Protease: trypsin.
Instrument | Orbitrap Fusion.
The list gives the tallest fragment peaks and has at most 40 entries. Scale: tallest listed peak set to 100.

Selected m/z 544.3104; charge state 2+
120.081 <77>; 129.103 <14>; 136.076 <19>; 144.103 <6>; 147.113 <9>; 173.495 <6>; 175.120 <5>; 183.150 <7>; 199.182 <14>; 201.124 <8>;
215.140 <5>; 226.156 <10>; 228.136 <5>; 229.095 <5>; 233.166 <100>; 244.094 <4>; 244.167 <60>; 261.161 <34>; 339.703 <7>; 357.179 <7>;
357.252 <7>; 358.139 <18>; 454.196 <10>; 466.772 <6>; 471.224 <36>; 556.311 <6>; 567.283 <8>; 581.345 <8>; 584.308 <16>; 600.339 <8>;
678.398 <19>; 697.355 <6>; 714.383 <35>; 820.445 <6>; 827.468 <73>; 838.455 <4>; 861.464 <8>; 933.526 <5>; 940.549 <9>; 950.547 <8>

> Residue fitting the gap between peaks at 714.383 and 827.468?
Gap: 113.085 | Match: leucine or isoleucine (L/I) | Residue mass: 113.084

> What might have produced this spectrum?
FLLNNEIPK
Probability correct: 0.99
Competing matches: none

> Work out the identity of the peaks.
120.08 = immonium F; 129.10 = y1-18; 147.11 = y1; 226.16 = y2-18; 228.14 = int LN; 229.10 = int NN; 233.17 = a2; 244.09 = int NE; 244.17 = y2; 261.16 = b2; 357.18 = int NEI; 357.25 = y3; 358.14 = int NNE; 471.22 = int LNNE; 600.34 = y5; 697.36 = y6-17; 714.38 = y6; 827.47 = y7; 940.55 = y8

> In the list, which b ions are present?
b2.

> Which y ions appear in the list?
y1, y2, y3, y5, y6, y7 and y8.

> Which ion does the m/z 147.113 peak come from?
m/z 147.113 is identified as y1, representing the last residue (K), charge 1+.

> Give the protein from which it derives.
Caspase-8 (Casp8, O89110), residues 122 to 130.